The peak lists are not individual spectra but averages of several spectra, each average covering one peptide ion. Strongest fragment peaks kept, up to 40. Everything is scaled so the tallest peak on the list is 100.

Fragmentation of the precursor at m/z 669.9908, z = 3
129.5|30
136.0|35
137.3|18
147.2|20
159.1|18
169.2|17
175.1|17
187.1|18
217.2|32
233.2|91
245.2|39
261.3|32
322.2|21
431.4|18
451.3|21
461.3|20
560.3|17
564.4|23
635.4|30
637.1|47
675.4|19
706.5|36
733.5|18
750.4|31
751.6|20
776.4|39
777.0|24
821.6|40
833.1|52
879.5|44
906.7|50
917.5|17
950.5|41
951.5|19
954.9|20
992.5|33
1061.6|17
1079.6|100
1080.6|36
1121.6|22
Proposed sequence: VPFLSDDLEIEC[Carbamidomethyl]EGKEK (confidence 60%) / VPFISDDLEIEC[Carbamidomethyl]EGKEK (confidence 35%)
Fragment assignments for the first candidate: y(1) at 147.2 | a(2) at 169.2 | y(4) at 461.3 | y(16)+++ at 637.1 | y(11)++ at 675.4 | y(6) at 750.4 | y(13)++ at 776.4 | y(14)++ at 833.1 | y(7) at 879.5 | y(15)++ at 906.7 | y(16)++ at 954.9 | y(8) at 992.5 | y(9) at 1121.6

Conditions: Source organism: Zea mays. Fragmentation method: HCD. Fragment m/z values are accurate only to about 0.5.